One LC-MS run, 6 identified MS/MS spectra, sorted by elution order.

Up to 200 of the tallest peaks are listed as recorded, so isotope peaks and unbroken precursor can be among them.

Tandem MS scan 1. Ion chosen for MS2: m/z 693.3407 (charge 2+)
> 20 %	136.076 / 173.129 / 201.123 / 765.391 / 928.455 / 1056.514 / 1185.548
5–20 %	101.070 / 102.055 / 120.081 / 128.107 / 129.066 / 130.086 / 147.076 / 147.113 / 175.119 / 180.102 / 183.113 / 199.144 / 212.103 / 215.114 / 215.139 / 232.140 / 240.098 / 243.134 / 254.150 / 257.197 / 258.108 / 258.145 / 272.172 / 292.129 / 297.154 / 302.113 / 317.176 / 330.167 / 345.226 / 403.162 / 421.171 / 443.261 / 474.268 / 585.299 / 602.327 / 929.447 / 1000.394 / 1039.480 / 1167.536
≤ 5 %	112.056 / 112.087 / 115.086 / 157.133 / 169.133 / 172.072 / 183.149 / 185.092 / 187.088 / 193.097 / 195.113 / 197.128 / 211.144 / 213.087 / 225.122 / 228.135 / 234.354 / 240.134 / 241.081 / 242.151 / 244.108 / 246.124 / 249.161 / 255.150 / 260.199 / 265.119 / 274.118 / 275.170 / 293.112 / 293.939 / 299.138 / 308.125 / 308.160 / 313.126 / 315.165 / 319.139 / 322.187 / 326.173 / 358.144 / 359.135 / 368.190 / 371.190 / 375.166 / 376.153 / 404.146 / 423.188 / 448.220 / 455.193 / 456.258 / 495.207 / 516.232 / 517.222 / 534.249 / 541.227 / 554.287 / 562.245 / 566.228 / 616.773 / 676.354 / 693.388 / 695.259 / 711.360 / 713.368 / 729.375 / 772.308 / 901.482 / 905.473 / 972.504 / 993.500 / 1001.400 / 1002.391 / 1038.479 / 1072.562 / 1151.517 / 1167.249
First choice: SIEQYYQEIGR
Posterior probability: 98%
Fragment annotation: {"101.070": "imm. Q", "102.055": "imm. E", "112.087": "imm. R-NH3", "136.076": "imm. Y", "173.129": "a2", "175.119": "y1", "183.113": "b2-H2O", "201.123": "b2", "215.114": "y2-NH3", "215.139": "int. IE-CO", "225.122": "int. IE-H2O", "232.140": "y2", "240.098": "int. EQ-H2O", "243.134": "int. IE", "258.108": "int. EQ", "292.129": "int. QY", "330.167": "b3", "345.226": "y3", "403.162": "int. EQY-H2O", "421.171": "int. EQY", "455.193": "int. QYY", "456.258": "y4-H2O", "474.268": "y4", "585.299": "y5-NH3", "602.327": "y5", "765.391": "y6", "928.455": "y7", "1039.480": "y8-NH3", "1056.514": "y8", "1167.536": "y9-H2O", "1185.548": "y9"}

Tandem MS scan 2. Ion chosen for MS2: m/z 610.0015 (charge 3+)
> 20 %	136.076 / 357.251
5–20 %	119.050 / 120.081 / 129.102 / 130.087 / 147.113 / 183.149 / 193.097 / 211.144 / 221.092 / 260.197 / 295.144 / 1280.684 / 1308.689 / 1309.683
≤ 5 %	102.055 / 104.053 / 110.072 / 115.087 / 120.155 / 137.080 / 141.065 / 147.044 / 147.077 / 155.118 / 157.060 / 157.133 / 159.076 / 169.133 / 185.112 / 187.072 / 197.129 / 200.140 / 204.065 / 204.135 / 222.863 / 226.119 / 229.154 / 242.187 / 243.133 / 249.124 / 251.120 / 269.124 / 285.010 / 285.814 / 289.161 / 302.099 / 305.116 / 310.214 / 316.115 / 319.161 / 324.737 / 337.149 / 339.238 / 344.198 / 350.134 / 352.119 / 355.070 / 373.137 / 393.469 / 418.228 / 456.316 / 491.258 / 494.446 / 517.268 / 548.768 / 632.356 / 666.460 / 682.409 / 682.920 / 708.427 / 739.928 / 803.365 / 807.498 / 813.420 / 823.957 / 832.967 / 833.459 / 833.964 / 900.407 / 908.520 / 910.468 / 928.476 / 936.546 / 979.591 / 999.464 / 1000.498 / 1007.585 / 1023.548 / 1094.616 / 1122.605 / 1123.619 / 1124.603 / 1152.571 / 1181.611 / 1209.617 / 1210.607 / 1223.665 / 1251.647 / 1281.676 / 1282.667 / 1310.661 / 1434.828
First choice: YGEDAELERVPLVPLK
Posterior probability: 90%
Fragment annotation: {"102.055": "imm. E", "129.102": "y1-H2O", "130.087": "y1-NH3", "136.076": "imm. Y", "137.080": "imm. Y iso1", "147.113": "y1", "159.076": "int. GE-CO", "169.133": "int. VP-CO", "183.149": "int. PL-CO", "187.072": "int. GE", "193.097": "a2", "197.129": "int. VP", "211.144": "int. PL", "221.092": "b2", "242.187": "y2-H2O", "243.133": "int. EL", "260.197": "y2", "302.099": "int. GED", "310.214": "int. VPL", "316.115": "int. EDA", "339.238": "y3-H2O", "350.134": "b3", "357.251": "y3", "373.137": "int. GEDA", "456.316": "y4", "666.460": "y6", "739.928": "y13^2", "823.957": "y15-H2O^2", "832.967": "y15^2"}

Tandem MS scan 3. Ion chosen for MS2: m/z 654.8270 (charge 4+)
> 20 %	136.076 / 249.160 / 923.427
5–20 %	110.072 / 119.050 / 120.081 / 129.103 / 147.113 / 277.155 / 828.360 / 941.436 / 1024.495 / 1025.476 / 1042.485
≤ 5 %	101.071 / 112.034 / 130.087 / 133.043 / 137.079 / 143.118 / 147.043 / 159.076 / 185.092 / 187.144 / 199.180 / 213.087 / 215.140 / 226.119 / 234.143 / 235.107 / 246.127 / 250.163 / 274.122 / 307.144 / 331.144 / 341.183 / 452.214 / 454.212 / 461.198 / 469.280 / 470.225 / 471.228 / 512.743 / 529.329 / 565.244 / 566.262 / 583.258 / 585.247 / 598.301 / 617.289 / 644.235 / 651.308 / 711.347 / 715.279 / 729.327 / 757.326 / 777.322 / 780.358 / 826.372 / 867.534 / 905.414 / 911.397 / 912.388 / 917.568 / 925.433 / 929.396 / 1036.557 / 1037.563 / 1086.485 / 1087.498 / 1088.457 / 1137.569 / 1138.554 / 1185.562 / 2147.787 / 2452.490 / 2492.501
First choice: YLIDNNHYALTIVYPDKEFC[Carbamidomethyl]K
Posterior probability: 99%
Fragment annotation: {"110.072": "imm. H", "120.081": "imm. F", "129.103": "y1-H2O", "130.087": "y1-NH3", "133.043": "imm. C(cam)", "136.076": "imm. Y", "137.079": "imm. Y iso1", "147.113": "y1", "185.092": "int. PD-CO", "187.144": "int. LT-CO", "213.087": "int. PD", "215.140": "int. LT", "235.107": "int. YA", "249.160": "a2", "250.163": "a2 iso1", "277.155": "b2", "307.144": "y2", "341.183": "int. PDK", "454.212": "y3", "470.225": "int. PDKE", "471.228": "int. PDKE iso1", "565.244": "y4-H2O", "583.258": "y4", "617.289": "int. PDKEF", "651.308": "b11-NH3^2", "711.347": "y5", "777.322": "int. PDKEFC[Carbamidomethyl]", "826.372": "y6", "905.414": "y7-H2O", "923.427": "y7", "1086.485": "y8", "1185.562": "y9"}

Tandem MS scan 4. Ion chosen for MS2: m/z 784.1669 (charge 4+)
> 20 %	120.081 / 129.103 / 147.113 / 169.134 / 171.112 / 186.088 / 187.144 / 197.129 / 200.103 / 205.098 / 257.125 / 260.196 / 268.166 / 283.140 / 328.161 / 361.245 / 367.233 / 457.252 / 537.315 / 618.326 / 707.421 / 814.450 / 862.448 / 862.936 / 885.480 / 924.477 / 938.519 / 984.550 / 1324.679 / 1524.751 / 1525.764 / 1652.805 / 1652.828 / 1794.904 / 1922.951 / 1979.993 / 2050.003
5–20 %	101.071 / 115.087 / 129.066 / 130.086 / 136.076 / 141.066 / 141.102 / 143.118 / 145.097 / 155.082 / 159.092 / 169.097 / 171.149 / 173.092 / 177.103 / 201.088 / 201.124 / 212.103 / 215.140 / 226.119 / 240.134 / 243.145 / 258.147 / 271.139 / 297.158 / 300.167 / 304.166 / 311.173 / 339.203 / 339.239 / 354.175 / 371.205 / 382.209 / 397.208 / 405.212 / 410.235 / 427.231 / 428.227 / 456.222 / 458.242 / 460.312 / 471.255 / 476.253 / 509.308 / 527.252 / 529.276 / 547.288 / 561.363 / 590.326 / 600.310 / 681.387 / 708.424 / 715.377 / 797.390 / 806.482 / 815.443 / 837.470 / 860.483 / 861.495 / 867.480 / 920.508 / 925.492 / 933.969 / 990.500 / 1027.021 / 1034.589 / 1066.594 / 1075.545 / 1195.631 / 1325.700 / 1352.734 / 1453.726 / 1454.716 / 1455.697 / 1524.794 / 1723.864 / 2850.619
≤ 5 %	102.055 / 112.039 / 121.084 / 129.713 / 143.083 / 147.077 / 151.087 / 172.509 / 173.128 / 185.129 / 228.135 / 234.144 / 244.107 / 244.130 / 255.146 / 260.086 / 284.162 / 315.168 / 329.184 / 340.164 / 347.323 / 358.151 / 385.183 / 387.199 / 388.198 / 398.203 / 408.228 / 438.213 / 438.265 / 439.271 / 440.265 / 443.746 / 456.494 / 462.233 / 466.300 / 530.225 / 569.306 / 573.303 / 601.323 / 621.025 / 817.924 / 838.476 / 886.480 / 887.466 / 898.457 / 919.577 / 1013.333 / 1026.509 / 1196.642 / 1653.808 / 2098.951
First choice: FGVTAAAPVAVVAGGAAAGAAEEEKTEFTVTLK
Posterior probability: 99%
Fragment annotation: {"101.071": "int. AG-CO", "102.055": "imm. E", "115.087": "int. AA-CO", "120.081": "imm. F", "121.084": "imm. F iso1", "129.066": "int. AG", "129.103": "y1-H2O", "130.086": "y1-NH3", "141.102": "int. AP-CO", "143.083": "int. AA", "143.118": "int. VA-CO", "145.097": "int. TA-CO", "147.113": "y1", "155.082": "int. TA-H2O", "169.097": "int. AP", "169.134": "int. PV-CO", "171.112": "int. VA", "173.092": "int. TA", "173.128": "int. VT-CO", "177.103": "a2", "186.088": "int. AGG", "187.144": "int. TL-CO", "197.129": "int. PV", "200.103": "int. GAA", "201.088": "int. AE", "201.124": "int. VT", "205.098": "b2", "215.140": "int. TL", "226.119": "int. TAA-H2O", "228.135": "int. VAG", "240.134": "int. AAP", "244.130": "int. TAA", "257.125": "int. AGGA", "258.147": "int. EK", "260.196": "y2", "268.166": "int. APV", "271.139": "int. GAAA", "304.166": "b3", "311.173": "int. AAAP", "315.168": "int. TAAA", "329.184": "int. GVTA", "339.203": "int. AAPV", "361.245": "y3", "367.233": "int. PVAV", "387.199": "b4-H2O", "405.212": "b4", "410.235": "y7-H2O^2", "458.242": "b5-H2O", "460.312": "y4", "466.300": "int. PVAVV", "476.253": "b5", "529.276": "b6-H2O", "547.288": "b6", "561.363": "y5", "590.326": "a7", "600.310": "b7-H2O", "618.326": "b7", "715.377": "b8", "814.450": "b9", "817.924": "y15-H2O^2", "837.470": "y7", "838.476": "y7 iso1", "862.448": "y16^2", "867.480": "b10-H2O", "885.480": "b10", "886.480": "b10 iso1", "920.508": "y8-H2O", "924.477": "y18-H2O^2", "938.519": "y8", "984.550": "b11", "990.500": "y20^2", "1066.594": "y9", "1075.545": "y22^2", "1324.679": "y11", "1453.726": "y12", "1524.794": "y13", "1652.828": "y15", "1723.864": "y16", "1794.904": "y17", "1922.951": "y19", "1979.993": "y20", "2050.003": "b24-H2O"}

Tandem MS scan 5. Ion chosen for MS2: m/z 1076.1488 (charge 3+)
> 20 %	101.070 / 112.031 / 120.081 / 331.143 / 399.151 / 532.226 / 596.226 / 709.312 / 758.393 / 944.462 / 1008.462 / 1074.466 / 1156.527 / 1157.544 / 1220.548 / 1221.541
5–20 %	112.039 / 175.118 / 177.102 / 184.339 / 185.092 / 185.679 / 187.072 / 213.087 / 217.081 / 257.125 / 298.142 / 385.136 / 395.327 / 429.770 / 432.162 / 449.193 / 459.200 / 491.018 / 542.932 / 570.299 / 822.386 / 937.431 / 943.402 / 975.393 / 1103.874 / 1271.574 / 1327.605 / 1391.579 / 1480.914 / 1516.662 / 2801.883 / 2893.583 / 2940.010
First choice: MAQQLGC[Carbamidomethyl]DAVIVSEEGFGNPDADLIM[Oxidation]NC[Carbamidomethyl]R
Posterior probability: 90%
Fragment annotation: {"101.070": "imm. Q", "120.081": "imm. F", "175.118": "y1", "331.143": "b3", "399.151": "int. PDAD", "432.162": "y3-NH3", "449.193": "y3", "459.200": "b4", "532.226": "y4-CH4SO", "596.226": "y4", "709.312": "y5", "758.393": "y6-CH4SO", "822.386": "y6", "937.431": "y7", "944.462": "y8-CH4SO", "975.393": "b9", "1008.462": "y8", "1074.466": "b10", "1220.548": "y10", "1221.541": "y10 iso1", "1327.605": "y12-CH4SO", "1391.579": "y12"}

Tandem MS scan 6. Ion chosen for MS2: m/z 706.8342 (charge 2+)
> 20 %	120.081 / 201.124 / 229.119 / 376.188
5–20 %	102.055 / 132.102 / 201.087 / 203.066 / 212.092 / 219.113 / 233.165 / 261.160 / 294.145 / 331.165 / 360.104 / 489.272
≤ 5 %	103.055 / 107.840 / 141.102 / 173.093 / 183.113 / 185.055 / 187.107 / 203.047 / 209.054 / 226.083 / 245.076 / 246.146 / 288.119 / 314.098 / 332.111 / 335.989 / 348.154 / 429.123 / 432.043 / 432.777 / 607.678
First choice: DLFLFAESDENI
Posterior probability: 90%
Fragment annotation: {"102.055": "imm. E", "120.081": "imm. F", "132.102": "y1", "173.093": "int. AE-CO", "185.055": "int. SD-H2O", "201.087": "int. AE", "201.124": "a2", "203.066": "int. SD", "219.113": "int. FA", "229.119": "b2", "233.165": "int. LF-CO", "245.076": "int. DE", "246.146": "y2", "261.160": "int. LF", "288.119": "int. AES", "314.098": "int. ESD-H2O", "332.111": "int. ESD", "348.154": "int. FAE", "376.188": "b3", "489.272": "b4"}

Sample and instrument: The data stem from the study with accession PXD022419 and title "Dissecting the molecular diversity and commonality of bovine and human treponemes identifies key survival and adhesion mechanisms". The sample: organism: Treponema pedis; material: cell pellet. Digestion was done with trypsin. Source instrument: Q Exactive.